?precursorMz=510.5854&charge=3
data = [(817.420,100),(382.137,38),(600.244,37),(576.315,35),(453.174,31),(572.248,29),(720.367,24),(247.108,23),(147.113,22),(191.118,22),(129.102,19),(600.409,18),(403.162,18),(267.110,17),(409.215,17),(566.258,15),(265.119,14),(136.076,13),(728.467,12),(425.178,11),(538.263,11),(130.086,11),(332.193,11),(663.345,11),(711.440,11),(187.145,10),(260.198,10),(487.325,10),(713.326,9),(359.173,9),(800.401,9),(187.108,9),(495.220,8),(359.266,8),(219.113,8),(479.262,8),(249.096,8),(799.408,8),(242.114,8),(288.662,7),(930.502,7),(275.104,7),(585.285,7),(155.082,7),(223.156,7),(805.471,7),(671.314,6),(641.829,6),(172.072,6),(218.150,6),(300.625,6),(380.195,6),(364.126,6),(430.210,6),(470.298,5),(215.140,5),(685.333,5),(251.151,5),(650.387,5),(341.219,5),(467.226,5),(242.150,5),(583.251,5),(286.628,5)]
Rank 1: FADQ[Deamidated]HIPGSPFNAK
Confidence: 90%
Theoretical neutral mass: 1528.7310 Da; Precursor error: +2.2 ppm; Neutral mass: 1528.734 Da; Stretches of unproven order: F1-A2, D3-H5
Fragment matches: y1-H2O = 129.102; y1-NH3 = 130.086; y1 = 147.113; int(PG) = 155.082; a2 = 191.118; y2 = 218.150; b2 = 219.113; int(HI-CO) = 223.156; int(PGS) = 242.114; int(HI) = 251.151; int(Q[Deamidated]H) = 267.110; y5²⁺ = 288.662; b5²⁺ = 300.625; y3 = 332.193; int(PFN) = 359.173; int(Q[Deamidated]HI) = 380.195; int(DQ[Deamidated]H) = 382.137; y8²⁺ = 409.215; int(PFNA) = 430.210; int(ADQ[Deamidated]H) = 453.174; y4 = 479.262; int(DQ[Deamidated]HI) = 495.220; a5 = 572.248; y5 = 576.315; b5 = 600.244; y6 = 663.345; a6 = 685.333; b6 = 713.326; y7 = 720.367; y8-H2O = 799.408; y8-NH3 = 800.401; y8 = 817.420; y9 = 930.502

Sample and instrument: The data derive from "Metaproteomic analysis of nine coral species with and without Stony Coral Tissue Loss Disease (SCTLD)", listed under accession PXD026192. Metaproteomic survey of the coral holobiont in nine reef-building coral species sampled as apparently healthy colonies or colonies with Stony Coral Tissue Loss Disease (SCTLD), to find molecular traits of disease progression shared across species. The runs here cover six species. Recorded for this sample: organism: Pseudodiploria clivosa; material: coral nubbin (tissue with skeleton). Proteins were digested with trypsin. Instrument for these spectra: Orbitrap Fusion Lumos.